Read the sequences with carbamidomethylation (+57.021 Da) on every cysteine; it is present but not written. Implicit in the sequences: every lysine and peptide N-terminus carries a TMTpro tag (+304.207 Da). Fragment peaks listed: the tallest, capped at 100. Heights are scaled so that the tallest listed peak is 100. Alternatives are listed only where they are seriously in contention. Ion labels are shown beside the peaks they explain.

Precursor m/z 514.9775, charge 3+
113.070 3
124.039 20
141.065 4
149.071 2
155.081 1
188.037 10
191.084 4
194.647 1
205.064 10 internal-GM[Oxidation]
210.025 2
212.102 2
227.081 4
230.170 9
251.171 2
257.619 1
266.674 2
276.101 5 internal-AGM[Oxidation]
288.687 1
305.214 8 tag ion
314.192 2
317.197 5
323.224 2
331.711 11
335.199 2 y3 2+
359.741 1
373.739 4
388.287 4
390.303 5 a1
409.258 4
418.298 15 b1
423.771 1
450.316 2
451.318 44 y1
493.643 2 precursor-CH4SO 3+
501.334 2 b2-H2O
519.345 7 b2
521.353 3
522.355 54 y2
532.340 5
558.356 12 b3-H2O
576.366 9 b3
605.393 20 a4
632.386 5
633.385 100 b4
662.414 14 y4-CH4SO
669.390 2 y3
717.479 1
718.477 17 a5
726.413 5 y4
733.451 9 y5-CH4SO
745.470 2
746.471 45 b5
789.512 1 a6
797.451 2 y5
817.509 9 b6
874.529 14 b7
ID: LTGGLAGM[Oxidation]AK
Probability: 0.99
PTMs: oxidation on M8; Precursor error: +0.7 ppm; Backbone bonds with an ion: 9 of 9; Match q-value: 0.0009; Precursor neutral mass: 1541.911 Da

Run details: Cleaved with trypsin. MS/MS acquired on Orbitrap Exploris 480. These are deconvoluted peaks, so an ion of higher charge, the precursor included, can appear at its 1+ m/z.